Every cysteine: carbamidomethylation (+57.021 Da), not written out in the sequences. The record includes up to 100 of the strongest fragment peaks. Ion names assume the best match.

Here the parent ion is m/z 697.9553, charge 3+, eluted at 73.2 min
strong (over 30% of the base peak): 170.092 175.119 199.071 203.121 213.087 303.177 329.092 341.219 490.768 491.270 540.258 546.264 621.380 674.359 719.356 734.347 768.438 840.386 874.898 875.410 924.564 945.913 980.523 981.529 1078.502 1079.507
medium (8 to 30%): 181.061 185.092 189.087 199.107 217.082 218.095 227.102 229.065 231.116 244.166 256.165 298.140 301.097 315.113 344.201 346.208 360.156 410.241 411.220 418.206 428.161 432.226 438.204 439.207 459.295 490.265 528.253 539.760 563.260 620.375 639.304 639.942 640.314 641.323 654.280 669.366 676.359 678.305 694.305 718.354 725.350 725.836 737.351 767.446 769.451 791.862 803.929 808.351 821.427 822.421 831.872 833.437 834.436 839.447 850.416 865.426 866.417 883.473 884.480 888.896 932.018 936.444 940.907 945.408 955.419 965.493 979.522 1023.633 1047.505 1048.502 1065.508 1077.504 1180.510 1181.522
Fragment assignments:
y11(2+) 734.347
y13(2+) 840.386
y1 175.119
y14-H3PO4(2+) 874.898
y2 303.177
b3-H3PO4 315.113
y7 955.419
y6 808.351
a2 218.095
y4 563.260
y5 694.305
y13-NH3(2+) 831.872
b2-NH3 229.065
y9-H2O M+1 1181.522
y11-H2O(2+) 725.350
y9-H2O 1180.510
y12(2+) 791.862
y11-NH3(2+) 725.836
y3 432.226
Candidates:
1. NMS[+79.9663]PDLRQDFNMMEQR (99%)
Chemical formula: C81H131N26O31PS3
Matched intensity: 21%
Bond coverage: 10 of 15
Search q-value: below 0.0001
Protein: Gamma-adducin (Add3, Q9QYB5)
Protein's organism: Mus musculus
Precursor neutral mass: 2090.844 Da

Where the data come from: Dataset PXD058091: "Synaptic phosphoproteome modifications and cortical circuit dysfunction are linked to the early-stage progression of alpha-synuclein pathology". The sample derives from Mus musculus. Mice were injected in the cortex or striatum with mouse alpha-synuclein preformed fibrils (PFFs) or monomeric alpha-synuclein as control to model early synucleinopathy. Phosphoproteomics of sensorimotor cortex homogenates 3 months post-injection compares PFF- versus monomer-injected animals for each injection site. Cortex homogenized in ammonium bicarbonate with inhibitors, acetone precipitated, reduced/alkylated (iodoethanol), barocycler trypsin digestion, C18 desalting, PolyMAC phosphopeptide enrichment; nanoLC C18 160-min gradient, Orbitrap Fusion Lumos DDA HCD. Conditions of this sample: strain: C57; material: sensorimotor cortex homogenate; treatment: alpha-synuclein preformed fibrils; time: 3 months post-injection; extract: phosphopeptide enrichment (PolyMAC). The digestion used trypsin. Measured on Orbitrap Fusion Lumos (HCD).